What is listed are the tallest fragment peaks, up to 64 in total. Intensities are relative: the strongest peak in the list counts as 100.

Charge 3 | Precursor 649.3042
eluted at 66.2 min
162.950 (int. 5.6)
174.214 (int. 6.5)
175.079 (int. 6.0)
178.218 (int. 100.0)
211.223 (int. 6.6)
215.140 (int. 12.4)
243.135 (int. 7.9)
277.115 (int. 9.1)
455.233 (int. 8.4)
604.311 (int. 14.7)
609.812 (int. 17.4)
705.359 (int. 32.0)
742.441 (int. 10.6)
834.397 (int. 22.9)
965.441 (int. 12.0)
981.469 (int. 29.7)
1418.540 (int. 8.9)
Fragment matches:
ion	m/z
y5	604.311
y6 +T	705.359
y7 +E	834.397
y8 +F	981.469
b8	965.441
Sequences that fit:
#1 C(cam)SSK(gg)STSLFETAWEAK	0.90
Formula: C83H128N22O30S | Theoretical neutral mass: 1944.8887 Da | Explained intensity: 36% | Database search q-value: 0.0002 | Protein: Kinetochore-associated protein 1 (KNTC1, P50748) | Protein positions: 767-782 | Species: Homo sapiens

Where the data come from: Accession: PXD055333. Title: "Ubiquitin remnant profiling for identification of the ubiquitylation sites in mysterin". Sample origin: Homo sapiens. Proteolysis was carried out with trypsin. Instrument = Orbitrap Fusion Lumos; fragmentation = HCD.